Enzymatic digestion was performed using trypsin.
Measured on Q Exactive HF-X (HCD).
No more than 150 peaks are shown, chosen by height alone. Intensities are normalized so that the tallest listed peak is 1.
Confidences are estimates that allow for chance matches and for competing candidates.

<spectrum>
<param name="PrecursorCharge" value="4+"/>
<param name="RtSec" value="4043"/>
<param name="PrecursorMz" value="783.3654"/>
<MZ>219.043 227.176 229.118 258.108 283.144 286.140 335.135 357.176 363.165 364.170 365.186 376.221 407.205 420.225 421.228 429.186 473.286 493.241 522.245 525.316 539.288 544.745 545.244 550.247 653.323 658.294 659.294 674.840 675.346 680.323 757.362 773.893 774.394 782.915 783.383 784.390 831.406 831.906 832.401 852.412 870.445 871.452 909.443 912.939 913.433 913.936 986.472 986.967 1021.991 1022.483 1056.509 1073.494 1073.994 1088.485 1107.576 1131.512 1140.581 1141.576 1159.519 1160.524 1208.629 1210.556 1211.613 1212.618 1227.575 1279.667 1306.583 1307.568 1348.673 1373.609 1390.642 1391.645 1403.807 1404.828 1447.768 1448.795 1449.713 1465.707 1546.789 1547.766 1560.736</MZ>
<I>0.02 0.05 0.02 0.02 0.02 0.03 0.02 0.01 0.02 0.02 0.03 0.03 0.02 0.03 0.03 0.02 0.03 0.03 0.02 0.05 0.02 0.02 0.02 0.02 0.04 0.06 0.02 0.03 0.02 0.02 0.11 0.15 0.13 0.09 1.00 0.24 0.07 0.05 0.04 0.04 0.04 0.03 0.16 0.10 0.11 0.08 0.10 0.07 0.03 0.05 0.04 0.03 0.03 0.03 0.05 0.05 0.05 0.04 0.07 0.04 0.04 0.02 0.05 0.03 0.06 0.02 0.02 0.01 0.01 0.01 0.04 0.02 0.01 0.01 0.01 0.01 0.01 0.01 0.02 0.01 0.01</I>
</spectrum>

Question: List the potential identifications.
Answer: YQHTGAVLDCAFYDPTHAWSGGLDHQLK
Posterior probability: 99%

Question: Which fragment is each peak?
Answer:
int DC: 219.04
int LD: 229.12
int GLD: 286.14
int PTHA: 407.21
b3: 429.19
b9++: 493.24
y4: 525.32
b10++: 544.75
b10++ M+1: 545.24
b6: 658.29
b6 M+1: 659.29
y12++: 674.84
y12++ M+1: 675.35
b7: 757.36
y14++: 773.89
y14++ M+1: 774.39
y15++: 831.41
y15++ M+1: 831.91
y15++ M+2: 832.40
b8: 870.45
b8 M+1: 871.45
y16++: 912.94
y16++ M+1: 913.43
y16++ M+2: 913.94
y17++: 986.47
y17++ M+1: 986.97
y18++: 1021.99
y19++: 1073.49
y19++ M+1: 1073.99
b10: 1088.49
y10: 1140.58
y10 M+1: 1141.58
b11: 1159.52
b11 M+1: 1160.52
y11: 1211.61
y11 M+1: 1212.62
b12: 1306.58
y12: 1348.67
y13: 1449.71
y14: 1546.79

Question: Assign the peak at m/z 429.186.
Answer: m/z 429.186 is identified as b3, representing the first 3 residues (YQH), charge 1+.